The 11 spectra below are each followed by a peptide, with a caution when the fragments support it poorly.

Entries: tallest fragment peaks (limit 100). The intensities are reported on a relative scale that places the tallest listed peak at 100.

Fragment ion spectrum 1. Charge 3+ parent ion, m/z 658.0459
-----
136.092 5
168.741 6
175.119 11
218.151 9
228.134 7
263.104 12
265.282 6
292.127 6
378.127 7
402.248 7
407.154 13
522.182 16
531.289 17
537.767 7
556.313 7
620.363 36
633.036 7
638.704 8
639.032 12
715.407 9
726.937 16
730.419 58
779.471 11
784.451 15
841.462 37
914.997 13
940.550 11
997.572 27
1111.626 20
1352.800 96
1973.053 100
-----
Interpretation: no reliable match

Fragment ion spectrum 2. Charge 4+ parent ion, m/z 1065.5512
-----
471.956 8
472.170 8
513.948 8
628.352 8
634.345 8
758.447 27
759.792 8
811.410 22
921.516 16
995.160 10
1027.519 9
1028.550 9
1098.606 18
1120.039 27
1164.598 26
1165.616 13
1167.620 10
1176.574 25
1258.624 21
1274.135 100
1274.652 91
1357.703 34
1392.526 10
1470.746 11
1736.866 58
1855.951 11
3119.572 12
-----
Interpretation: VLETIKDDLAC(cam)VIIEPVLGGAGC(cam)VPPAKGYLEGLQEFC(cam)K 60%
Assigned peaks: 1736.866 y15, 1274.135 y24^2, 1098.606 b10, 1258.624 b11 +C(cam), 1357.703 b12 +V, 811.410 y14-H2O^2, 3119.572 b30-NH3

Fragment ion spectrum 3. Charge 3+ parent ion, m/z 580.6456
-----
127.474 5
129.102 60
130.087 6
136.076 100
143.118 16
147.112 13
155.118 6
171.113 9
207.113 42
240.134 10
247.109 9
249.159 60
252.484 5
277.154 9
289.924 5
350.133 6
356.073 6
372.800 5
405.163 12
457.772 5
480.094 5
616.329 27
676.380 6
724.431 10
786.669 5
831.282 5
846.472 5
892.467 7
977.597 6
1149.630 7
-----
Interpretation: LYTAAAEKYLPDEKK 90%
Formula: C80H126N18O25 | Precursor error: +0.5 ppm | Backbone bonds with an ion: 4 of 14 | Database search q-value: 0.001
Assigned peaks: 147.112 y1 +K, 616.329 y5, 892.467 y7 +YL, 277.154 b2 +LY, 129.102 y1-H2O, 130.087 y1-NH3, 249.159 a2, 136.076 imm. Y

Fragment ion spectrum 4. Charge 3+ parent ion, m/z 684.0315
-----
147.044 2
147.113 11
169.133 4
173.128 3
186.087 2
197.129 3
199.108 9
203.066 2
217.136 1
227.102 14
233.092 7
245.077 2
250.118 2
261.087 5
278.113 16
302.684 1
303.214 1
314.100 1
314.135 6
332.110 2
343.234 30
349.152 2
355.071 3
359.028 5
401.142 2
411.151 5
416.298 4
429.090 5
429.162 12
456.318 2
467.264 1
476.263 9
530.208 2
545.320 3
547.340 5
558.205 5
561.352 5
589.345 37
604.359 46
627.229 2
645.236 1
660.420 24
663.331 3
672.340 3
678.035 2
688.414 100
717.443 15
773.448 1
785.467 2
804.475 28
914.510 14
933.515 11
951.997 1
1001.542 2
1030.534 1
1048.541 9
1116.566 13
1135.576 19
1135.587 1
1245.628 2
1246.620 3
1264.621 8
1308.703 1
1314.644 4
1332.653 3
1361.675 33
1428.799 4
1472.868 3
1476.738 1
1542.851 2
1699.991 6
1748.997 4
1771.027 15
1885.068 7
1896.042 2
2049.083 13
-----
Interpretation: no confident match

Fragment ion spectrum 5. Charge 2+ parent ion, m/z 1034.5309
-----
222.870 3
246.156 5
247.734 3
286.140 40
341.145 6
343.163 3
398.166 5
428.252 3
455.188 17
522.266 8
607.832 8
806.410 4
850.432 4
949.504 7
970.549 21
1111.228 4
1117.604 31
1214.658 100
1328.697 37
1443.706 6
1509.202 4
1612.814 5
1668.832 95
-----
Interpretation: no peptide assigned

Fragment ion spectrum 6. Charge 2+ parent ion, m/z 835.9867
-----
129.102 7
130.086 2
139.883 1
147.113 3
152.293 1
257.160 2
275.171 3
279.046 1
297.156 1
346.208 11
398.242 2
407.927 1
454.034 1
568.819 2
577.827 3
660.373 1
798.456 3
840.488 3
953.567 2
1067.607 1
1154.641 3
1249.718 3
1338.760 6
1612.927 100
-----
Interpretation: not identified

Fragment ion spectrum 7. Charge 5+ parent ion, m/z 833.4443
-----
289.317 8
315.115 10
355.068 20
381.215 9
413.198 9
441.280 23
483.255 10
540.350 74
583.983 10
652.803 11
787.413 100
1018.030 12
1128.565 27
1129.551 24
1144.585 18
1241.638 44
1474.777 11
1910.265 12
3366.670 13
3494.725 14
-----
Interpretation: KAQLVSC(cam)PGC(cam)MAVTSLLALKPLIENNLIDTEHVVVDSK 60%
Assigned peaks: 1128.565 y10, 1241.638 y11 +I, 1018.030 y18^2, 441.280 b4, 540.350 b5 +V, 787.413 b7 +SC(cam)

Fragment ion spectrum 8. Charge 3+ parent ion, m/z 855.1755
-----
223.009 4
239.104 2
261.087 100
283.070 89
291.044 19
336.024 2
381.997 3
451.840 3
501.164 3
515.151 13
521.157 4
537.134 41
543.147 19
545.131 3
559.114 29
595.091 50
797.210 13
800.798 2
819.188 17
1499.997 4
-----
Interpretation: unidentified

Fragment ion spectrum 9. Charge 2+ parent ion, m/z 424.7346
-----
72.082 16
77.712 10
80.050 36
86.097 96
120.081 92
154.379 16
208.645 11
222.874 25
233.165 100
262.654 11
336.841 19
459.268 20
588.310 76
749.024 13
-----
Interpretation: FIEVANR 65%
Assigned peaks: 459.268 y4, 588.310 y5 +E, 233.165 a2, 72.082 imm. V, 86.097 imm. L/I, 120.081 imm. F

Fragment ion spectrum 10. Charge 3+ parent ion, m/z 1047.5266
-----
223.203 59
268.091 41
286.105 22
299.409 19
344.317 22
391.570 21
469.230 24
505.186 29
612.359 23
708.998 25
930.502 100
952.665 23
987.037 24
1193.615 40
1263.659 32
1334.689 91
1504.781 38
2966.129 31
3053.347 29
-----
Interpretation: unknown

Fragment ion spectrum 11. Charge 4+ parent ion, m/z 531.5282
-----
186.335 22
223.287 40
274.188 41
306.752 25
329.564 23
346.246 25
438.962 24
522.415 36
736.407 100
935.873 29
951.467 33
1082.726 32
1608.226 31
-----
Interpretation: KAMEEESNKIQVPHVEVR 60%
Assigned peaks: 274.188 y2 +VR, 736.407 y6

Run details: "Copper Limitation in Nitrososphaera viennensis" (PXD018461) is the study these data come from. The sample was taken from Nitrososphaera viennensis EN76. For digestion, trypsin was used. Acquired on Q Exactive Plus. Where isotope peaks gave a fragment's charge, it was converted to its singly charged m/z.